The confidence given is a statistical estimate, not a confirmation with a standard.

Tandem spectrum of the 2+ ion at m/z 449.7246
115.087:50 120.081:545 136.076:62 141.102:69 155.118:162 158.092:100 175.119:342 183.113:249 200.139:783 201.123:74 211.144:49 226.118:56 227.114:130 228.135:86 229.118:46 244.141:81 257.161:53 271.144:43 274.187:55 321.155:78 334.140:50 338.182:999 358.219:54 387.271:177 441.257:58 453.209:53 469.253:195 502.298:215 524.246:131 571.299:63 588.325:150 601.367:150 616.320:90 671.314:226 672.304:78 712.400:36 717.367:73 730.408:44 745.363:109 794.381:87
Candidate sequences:
* NLFADYR (confidence 99%)
Chemical formula: C41H59N11O12 | Theoretical neutral mass: 897.4345 Da | Error: +0.2 ppm | Intensity explained: 56% | Bond coverage: 5 of 6 | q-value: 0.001 | Residues the ladder does not order: N1-L2
Marked peaks: 175.119 [y(1)]; 338.182 [y(2)]; 453.209 [y(3)]; 524.246 [y(4)]; 671.314 [y(5)]; 228.135 [b(2)]; 158.092 [y(1)-17]; 321.155 [y(2)-17]; 200.139 [a(2)]; 334.140 [internal-FAD]; 120.081 [F immonium]; 136.076 [Y immonium]

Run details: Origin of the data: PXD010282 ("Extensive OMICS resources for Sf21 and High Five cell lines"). The study's record names Spodoptera frugiperda and Trichoplusia ni. Sample details: strain: Sf21; material: cells; extract: tryptic peptides, high pH reversed-phase prefractionated; method: MaxQuant Andromeda peak list, HCD FTMS. Enzyme: trypsin. Processing: isotope clusters collapsed and converted to charge 1; other peaks left as measured.